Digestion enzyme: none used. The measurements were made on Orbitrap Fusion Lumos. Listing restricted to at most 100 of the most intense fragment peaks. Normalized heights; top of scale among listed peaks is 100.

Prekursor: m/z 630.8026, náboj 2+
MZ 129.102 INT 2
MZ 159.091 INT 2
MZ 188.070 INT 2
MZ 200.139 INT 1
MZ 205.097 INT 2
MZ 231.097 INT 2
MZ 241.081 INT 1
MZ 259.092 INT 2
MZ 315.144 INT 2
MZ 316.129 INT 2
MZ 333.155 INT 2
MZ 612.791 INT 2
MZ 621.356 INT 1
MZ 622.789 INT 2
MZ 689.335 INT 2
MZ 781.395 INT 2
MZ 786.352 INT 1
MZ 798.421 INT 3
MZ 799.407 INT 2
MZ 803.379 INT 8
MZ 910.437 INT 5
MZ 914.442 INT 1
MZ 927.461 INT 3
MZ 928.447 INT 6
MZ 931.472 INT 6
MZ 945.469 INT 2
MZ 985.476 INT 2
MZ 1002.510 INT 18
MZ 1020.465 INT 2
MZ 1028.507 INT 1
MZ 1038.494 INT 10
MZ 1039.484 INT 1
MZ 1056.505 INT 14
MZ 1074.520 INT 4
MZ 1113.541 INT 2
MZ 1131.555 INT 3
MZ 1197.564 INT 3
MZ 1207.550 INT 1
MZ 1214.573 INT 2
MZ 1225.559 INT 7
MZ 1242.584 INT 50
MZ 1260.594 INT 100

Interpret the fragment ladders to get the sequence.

For the precursor at m/z 630.8026 in charge state 2+, the neutral mass is 1259.591 Da.

y ions: C-terminus first, starting mass water plus a proton (19.018):
y1 205.097: +186.079 = W
y2 333.155: +128.058 = Q
y? 689.335: +356.180 = a gap that this step does not resolve
y? 803.379: +114.044 = N
y? 931.472: +128.093 = K
y? 1002.510: +71.038 = A
y? 1131.555: +129.045 = E
MH+ - last y ion: 129.04 = E

Beginning at a proton (1.007), read the b ions from the N-terminus:
b2 259.092: +258.085 = possibly E + E
b? 799.407: +540.315 = a gap that this step does not resolve
b? 928.447: +129.040 = E
b? 1056.505: +128.058 = Q
Last b ion to MH+ minus water: 186.08 = W

b 799.407 plus y 689.335 differs from the neutral mass plus two protons by 227.14 = perhaps A + R, or L/I + N, or Q + V (order unknown)

These singly charged ions give only part of the sequence: EEAKN<227.14>EQW.

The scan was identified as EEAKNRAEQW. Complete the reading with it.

Gap 227.14 -> RA (227.138)
The peptide's calculated mass is 1259.589 Da.

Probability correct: 0.99
What each peak is:
y1 205.10
y2 333.16
y5 689.34
y6 803.38
y7 931.47
y8 1002.51
y9 1131.56
b2 259.09
b7 799.41
b8 928.45
b9 1056.51
y2-H2O 315.14
y2-NH3 316.13
y6-NH3 786.35
y7-NH3 914.44
y8-NH3 985.48
y9-H2O 1113.54
b2-H2O 241.08
b7-H2O 781.40
b8-H2O 910.44
b9-H2O 1038.49
b9-NH3 1039.48
a2 231.10
a9 1028.51
p 1260.59
W immonium 159.09